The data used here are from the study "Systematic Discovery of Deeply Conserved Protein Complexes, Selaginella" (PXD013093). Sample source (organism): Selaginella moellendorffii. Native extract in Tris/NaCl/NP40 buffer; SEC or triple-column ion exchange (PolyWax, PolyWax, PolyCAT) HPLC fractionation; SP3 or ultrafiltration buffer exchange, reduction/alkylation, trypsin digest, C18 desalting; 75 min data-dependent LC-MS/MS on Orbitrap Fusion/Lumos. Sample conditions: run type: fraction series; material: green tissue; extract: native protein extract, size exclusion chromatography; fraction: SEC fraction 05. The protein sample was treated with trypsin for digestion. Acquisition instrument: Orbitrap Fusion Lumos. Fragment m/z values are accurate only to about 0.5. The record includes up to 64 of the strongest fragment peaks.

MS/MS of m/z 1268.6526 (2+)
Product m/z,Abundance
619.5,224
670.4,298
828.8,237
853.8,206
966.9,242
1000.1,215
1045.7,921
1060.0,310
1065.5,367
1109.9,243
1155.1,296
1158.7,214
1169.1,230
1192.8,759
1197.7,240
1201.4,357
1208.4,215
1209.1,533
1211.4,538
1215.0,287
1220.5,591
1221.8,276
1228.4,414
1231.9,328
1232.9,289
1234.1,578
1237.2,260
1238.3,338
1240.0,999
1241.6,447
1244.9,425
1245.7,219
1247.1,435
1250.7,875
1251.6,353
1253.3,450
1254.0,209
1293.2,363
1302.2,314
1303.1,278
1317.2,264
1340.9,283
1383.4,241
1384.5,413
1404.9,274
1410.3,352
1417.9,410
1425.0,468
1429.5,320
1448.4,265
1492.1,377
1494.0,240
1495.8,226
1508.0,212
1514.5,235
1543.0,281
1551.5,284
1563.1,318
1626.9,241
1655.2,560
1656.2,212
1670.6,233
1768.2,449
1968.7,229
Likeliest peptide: (pyro)-QSETQLVLYHDSAYVLSPYLVK
Confidence: very likely
Mods: cyclisation to pyroglutamate on the N-terminus | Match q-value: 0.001
Marked peaks: [(619.5, "y5"), (1240.0, "y11"), (1492.1, "y13"), (1655.2, "y14"), (1768.2, "y15"), (670.4, "b6"), (1045.7, "b9"), (1656.2, "y14 M+1")]